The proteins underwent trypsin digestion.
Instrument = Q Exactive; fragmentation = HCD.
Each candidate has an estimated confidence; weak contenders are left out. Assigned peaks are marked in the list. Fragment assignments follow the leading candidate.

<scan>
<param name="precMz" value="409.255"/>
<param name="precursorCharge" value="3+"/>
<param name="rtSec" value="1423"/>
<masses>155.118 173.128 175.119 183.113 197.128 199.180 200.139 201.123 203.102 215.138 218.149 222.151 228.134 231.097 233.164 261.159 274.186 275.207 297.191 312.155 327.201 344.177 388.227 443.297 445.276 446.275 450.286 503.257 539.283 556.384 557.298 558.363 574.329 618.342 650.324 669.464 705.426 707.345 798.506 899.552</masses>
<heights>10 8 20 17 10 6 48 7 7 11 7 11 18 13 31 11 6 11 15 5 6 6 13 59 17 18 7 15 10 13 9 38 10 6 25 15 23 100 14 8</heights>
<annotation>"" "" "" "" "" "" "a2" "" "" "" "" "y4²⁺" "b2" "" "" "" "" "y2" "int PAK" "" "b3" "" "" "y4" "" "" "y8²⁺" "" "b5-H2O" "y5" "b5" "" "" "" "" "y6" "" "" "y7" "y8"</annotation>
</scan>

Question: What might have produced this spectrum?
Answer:
- NIVTEILPAKK | firm